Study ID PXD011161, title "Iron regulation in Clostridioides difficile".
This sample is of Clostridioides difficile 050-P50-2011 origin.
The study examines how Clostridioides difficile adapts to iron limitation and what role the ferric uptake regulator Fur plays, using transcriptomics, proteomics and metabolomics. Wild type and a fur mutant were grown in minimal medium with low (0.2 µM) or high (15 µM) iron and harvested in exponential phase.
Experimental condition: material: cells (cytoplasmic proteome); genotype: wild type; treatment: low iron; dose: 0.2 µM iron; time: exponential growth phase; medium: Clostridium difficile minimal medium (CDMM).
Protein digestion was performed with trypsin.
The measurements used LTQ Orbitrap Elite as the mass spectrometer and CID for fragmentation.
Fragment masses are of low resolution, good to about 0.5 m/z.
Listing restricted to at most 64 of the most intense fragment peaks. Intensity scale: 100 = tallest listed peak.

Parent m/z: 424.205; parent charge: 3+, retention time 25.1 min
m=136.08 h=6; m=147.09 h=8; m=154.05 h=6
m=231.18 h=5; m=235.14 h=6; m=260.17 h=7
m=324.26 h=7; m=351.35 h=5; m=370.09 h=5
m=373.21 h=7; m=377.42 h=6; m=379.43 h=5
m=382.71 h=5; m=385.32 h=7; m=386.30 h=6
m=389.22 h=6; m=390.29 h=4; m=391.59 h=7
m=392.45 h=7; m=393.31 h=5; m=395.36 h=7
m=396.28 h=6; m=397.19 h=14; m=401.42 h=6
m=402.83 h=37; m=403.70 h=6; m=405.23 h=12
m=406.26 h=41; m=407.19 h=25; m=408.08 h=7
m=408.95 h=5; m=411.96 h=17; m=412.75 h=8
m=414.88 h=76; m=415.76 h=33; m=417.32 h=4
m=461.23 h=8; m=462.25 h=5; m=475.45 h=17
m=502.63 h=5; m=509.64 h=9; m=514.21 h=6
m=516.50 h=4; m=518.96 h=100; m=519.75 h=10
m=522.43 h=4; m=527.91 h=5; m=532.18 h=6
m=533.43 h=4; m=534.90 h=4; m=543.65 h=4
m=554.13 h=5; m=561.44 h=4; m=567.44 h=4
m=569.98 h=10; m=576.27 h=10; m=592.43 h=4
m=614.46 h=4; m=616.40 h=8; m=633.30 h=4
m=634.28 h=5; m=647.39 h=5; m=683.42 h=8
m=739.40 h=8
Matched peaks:
| m/z | ion |
|---|---|
| 518.96 | y9 2+ |
| 475.45 | y8 2+ |
| 576.27 | y5 |
| 509.64 | y9-H2O 2+ |
| 147.09 | y1 |
| 739.40 | y6 |
| 461.23 | y4 |
| 136.08 | Y immonium |
| 235.14 | b2 |
| 532.18 | b5 |
Proposed sequence: SM[Oxidation]SPLYDDAKK, 99%
Calculated mass: 1269.5911 Da; Matched intensity: 26%